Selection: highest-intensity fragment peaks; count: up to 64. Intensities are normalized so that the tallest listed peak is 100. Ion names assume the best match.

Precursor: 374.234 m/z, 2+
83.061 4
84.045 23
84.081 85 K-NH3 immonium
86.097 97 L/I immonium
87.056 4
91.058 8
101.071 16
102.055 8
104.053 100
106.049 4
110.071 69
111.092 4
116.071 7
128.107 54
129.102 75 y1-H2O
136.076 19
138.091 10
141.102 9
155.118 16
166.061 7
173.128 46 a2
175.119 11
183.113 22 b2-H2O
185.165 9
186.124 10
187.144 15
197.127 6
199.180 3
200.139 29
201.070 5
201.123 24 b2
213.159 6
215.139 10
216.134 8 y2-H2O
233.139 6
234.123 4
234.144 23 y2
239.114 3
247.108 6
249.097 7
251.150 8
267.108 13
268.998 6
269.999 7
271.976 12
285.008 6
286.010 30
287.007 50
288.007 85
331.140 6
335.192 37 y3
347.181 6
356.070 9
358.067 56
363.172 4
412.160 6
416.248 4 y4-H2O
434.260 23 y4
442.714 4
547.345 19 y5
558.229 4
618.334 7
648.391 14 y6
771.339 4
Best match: VTIVTSK [high]
Mods: none
Monoisotopic mass: 746.4538 Da
Matched intensity: 37%
Bonds covered: 5 of 6
Taxon: Priestia megaterium
Observed mass: 746.453 Da
Order not shown by the fragments: S6-K7

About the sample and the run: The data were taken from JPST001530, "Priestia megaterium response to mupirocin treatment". Species of origin: Priestia megaterium NBRC 15308 = ATCC 14581. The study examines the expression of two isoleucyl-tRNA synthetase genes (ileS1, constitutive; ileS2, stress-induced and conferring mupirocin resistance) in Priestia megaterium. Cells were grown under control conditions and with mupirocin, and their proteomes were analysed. Proteomic analysis of Priestia megaterium cells on a Q Exactive mass spectrometer. The sample: strain: NBRC 15308 (ATCC 14581). Proteins were subjected to digestion with trypsin. The data come from Q Exactive.